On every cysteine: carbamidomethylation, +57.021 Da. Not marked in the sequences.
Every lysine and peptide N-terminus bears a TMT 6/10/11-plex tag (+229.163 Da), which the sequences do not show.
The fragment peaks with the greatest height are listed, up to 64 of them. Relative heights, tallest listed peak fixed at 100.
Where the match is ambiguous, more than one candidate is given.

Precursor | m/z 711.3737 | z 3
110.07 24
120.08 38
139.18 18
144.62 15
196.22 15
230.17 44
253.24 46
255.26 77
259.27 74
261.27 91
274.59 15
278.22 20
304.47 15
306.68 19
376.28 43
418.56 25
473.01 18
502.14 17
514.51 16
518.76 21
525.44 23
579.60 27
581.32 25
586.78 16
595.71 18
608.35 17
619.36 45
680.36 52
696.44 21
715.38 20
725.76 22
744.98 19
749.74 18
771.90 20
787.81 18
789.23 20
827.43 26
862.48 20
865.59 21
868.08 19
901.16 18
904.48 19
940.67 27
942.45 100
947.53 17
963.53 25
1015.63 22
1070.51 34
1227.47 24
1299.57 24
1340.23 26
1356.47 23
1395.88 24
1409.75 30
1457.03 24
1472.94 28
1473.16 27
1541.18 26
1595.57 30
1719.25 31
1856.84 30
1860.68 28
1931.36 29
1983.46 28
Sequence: YWTFDQVTSGVQDK
P(correct): 0.99
Mods: only the fixed ones; Formula: C92[13C]8H148N20[15N]2O29; Calculated mass: 2131.0992 Da; Precursor error: +0.0 ppm; Bond coverage: 8 of 13; Measured neutral mass: 2131.099 Da; Residues whose order the peaks leave open: Y1-T3, S9-V11, Q12-D13
Ion assignments: 376.28 is y1; 619.36 is y3; 862.48 is y6; 963.53 is y7; 680.36 is b3; 827.43 is b4; 942.45 is b5; 1070.51 is b6; 120.08 is imm F; 230.17 is tag ion

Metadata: Organism: Mytilus galloprovincialis. Conditions of this sample: run type: fraction series; material: gills; mixed conditions: control, solvent control (acetone) and TDCPP 10 µg/L at 7 and 28 days; extract: high pH reversed-phase peptide fraction; fraction: fraction 6. Digestion: trypsin. The mass spectrometer used for acquisition was LTQ Orbitrap Elite.